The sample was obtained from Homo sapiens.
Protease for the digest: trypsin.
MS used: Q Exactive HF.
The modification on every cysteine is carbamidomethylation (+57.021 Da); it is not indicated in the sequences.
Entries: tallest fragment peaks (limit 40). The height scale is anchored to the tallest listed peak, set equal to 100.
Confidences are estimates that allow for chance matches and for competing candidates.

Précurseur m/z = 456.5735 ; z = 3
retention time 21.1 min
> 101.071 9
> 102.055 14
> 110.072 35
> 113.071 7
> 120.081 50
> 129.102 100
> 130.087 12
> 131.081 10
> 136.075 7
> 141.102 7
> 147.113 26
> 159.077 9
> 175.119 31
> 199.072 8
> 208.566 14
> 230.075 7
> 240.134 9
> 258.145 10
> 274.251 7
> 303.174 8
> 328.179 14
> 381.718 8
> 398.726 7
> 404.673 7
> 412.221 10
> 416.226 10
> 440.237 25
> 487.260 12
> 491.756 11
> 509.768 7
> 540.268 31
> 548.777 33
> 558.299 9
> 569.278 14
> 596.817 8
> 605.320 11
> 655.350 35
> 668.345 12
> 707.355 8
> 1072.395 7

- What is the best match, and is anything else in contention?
  GTLNGEKVEHQR 99%

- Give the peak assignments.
  101.071 (Imm-Q), 102.055 (Imm-E), 110.072 (Imm-H), 131.081 (a2), 159.077 (b2), 175.119 (y1), 303.174 (y2), 398.726 (y6++), 440.237 (y3), 491.756 (y8++), 540.268 (y9-NH3++), 548.777 (y9++), 569.278 (y4), 605.320 (y10++), 668.345 (y5)

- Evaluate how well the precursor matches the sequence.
  The mass error is +2.4 ppm, as the calculated m/z is 456.5724.

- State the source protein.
  Ubiquitin carboxyl-terminal hydrolase 30 (USP30, Q70CQ3), residues 294 to 305.

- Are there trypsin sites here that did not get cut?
  The number of missed sites is 1: after K7.

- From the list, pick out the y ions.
  y1, y2, y3, y4, y5, y6, y8, y9 and y10.